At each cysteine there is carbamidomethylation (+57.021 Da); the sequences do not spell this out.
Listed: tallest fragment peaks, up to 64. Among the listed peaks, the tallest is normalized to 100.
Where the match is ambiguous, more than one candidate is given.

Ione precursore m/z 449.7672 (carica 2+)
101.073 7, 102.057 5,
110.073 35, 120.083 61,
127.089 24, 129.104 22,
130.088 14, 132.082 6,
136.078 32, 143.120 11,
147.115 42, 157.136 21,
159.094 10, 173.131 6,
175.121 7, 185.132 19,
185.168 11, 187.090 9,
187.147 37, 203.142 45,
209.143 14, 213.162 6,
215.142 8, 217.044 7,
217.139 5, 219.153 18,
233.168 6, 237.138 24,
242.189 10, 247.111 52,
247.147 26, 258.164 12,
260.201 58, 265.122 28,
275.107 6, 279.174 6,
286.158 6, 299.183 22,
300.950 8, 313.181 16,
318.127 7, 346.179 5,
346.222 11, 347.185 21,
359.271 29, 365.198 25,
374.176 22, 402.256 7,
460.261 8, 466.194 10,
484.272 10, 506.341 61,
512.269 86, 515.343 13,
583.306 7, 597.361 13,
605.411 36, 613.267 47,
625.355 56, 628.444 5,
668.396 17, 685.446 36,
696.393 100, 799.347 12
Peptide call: HVQFIALA
Confidence in the match: 0.95
Cleavages seen: 5 of 7
Observed mass: 897.520 Da
Residues the ladder does not order: H1-V2, L7-A8
Annotated peaks: 696.393 -> b6+; 512.269 -> b4+; 120.083 -> imm(F); 625.355 -> b5+; 203.142 -> y2+; 110.073 -> imm(H); 365.198 -> b3+; 237.138 -> b2+; 347.185 -> b3-H2O+; 185.132 -> y2-H2O+; 668.396 -> a6+; 313.181 -> b5++; 209.143 -> a2+; 597.361 -> a5+; 484.272 -> a4+; 460.261 -> internal-QFIA; 101.073 -> imm(Q)

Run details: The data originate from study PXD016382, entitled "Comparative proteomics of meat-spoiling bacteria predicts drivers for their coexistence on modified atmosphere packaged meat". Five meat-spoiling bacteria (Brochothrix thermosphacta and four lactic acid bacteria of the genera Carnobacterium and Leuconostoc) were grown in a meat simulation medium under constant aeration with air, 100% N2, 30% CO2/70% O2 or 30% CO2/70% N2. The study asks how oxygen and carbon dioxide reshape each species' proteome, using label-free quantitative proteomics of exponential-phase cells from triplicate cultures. The peptides come from proteins digested with trypsin. Fragmentation: HCD; instrument: Q Exactive HF-X.